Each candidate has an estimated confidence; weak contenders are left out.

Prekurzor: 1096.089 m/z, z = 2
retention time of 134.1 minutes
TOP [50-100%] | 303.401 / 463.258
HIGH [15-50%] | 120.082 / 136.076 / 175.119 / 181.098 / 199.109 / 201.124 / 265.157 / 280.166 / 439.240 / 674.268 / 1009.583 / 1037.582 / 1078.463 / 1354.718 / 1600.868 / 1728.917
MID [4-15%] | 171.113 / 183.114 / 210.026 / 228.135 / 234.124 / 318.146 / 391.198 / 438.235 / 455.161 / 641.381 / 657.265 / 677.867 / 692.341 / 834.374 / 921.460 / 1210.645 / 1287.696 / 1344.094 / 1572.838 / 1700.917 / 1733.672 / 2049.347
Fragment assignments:
imm. F: 120.082
imm. Y: 136.076
internal VAG: 228.135
y(2): 265.157
internal PGY: 318.146
y(4): 463.258
b(7): 641.381
b(14)^2+: 677.867
internal PGYFVQ: 692.341
a(11): 1009.583
b(11): 1037.582
b(14): 1354.718
b(16): 1600.868
a(17): 1700.917
b(17): 1728.917
Interpretation: LVAGGSRPEGLPGYFVQPTVF
Reliability: fairly high, 90%
PTMs: none
Theoretical neutral mass: 2190.1473 Da
Matched intensity: 43%
Precursor neutral mass: 2190.163 Da

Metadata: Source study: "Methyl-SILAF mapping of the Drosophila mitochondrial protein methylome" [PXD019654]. Sample organism: Drosophila melanogaster. enzyme=trypsin. Fragmentation = HCD.